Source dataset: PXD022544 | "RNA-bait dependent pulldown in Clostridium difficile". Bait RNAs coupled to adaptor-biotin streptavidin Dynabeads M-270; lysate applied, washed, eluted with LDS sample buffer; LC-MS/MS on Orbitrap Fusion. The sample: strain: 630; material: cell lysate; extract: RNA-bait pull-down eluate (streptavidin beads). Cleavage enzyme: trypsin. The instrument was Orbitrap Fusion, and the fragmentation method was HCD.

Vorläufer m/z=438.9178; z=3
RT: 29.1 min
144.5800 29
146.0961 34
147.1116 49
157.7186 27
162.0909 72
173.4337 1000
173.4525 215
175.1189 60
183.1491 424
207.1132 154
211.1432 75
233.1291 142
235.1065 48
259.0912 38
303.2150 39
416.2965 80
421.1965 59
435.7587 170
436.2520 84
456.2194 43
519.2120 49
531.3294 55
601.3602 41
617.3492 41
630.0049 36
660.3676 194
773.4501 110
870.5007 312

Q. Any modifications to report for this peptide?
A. No reportable modification.

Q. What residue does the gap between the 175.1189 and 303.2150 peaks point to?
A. Delta = 128.0961; match: lysine (K) (residue mass 128.0950).

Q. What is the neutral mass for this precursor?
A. Mass (neutral) 1313.732 Da, computed as (m/z − 1.00728) × 3.

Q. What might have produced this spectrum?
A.
1) FSPIPIEDLKR (high, 99%)

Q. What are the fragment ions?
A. 175.1189 [y1] | 207.1132 [a2] | 235.1065 [b2] | 303.2150 [y2] | 416.2965 [y3] | 435.7587 [y7++] | 531.3294 [y4] | 660.3676 [y5] | 773.4501 [y6] | 870.5007 [y7]

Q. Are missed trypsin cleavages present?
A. 1 in total, after K10.